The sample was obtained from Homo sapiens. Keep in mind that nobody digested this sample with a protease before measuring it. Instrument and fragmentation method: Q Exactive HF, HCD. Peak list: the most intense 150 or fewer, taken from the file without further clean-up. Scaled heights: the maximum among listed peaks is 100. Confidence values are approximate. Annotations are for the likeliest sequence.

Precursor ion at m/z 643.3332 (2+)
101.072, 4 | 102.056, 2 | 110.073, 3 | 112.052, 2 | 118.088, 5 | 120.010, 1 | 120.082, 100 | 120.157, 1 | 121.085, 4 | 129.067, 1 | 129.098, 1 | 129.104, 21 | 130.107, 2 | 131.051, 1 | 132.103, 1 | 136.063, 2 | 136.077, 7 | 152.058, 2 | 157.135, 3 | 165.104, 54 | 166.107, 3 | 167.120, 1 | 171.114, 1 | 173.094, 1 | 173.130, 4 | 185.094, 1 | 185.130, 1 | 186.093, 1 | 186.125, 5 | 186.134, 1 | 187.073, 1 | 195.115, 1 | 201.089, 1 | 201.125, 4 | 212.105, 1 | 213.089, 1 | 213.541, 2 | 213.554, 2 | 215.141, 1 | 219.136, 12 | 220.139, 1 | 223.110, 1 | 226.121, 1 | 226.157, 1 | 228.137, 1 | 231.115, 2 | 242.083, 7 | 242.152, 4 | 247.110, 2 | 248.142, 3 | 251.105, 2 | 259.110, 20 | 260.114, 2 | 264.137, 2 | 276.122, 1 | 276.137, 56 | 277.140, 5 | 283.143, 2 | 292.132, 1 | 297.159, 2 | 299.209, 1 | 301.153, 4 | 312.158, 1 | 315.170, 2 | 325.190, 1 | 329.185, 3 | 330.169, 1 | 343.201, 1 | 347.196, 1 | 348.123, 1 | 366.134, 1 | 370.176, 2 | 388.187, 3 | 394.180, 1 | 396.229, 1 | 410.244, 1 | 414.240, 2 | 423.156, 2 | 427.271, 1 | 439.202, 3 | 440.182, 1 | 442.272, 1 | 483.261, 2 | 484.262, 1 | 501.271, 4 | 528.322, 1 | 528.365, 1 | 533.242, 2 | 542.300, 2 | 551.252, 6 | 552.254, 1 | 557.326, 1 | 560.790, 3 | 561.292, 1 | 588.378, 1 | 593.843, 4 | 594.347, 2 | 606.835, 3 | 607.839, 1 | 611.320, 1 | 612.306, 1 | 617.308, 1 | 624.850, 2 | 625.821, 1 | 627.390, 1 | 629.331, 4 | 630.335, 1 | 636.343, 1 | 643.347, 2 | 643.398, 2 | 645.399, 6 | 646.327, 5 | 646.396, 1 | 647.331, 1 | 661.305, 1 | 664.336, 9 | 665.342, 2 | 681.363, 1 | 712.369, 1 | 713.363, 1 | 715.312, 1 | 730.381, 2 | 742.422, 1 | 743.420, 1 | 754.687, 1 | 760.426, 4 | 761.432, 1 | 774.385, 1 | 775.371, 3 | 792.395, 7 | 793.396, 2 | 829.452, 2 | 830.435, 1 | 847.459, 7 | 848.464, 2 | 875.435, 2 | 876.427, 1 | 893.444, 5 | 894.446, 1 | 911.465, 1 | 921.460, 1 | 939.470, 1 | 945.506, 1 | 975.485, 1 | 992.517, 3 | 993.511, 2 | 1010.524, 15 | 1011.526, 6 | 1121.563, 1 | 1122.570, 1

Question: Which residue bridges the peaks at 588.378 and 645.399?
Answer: With a residue mass of 57.021, glycine (G) matches the gap of 57.021.

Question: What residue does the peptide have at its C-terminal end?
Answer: Valine, symbol V.

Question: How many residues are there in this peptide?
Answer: Length: 11 residues.

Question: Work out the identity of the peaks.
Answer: imm. Q = 101.072 | y1 = 118.088 | imm. F = 120.082 | imm. F 13C = 121.085 | imm. Y = 136.077 | internal GK = 186.125 | y2-H2O = 201.125 | y2 = 219.136 | y2 13C = 220.139 | internal YS-CO = 223.110 | internal LQ = 242.152 | a2 = 248.142 | internal YS = 251.105 | b2-NH3 = 259.110 | b2-NH3 13C = 260.114 | internal QY-CO = 264.137 | b2 = 276.137 | b2 13C = 277.140 | internal QY = 292.132 | internal GKL = 299.209 | internal DGK = 301.153 | internal LQT-H2O = 325.190 | y3-H2O = 329.185 | y3-NH3 = 330.169 | internal LQT = 343.201 | y3 = 347.196 | internal YSD-H2O = 348.123 | internal YSD = 366.134 | internal SDGK = 388.187 | internal DGKL = 414.240 | internal YSDG = 423.156 | internal GKLQ = 427.271 | b3 = 439.202 | y4-H2O = 442.272 | y10-H2O++ = 560.790 | y10-H2O++ 13C = 561.292 | y5 = 588.378 | y6-H2O = 627.390 | y6 = 645.399 | y6 13C = 646.396 | y7-H2O = 742.422 | y7 = 760.426 | y7 13C = 761.432 | y8-H2O = 829.452 | y8-NH3 = 830.435 | y8 = 847.459 | y8 13C = 848.464 | a8 = 911.465 | b8-H2O = 921.460 | b8 = 939.470 | y9-H2O = 992.517 | y9-H2O 13C = 993.511 | y9 = 1010.524 | y9 13C = 1011.526 | y10-NH3 = 1121.563 | y10-NH3 13C = 1122.570

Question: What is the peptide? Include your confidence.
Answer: FQYSDGKLQTV
Est. probability: 99%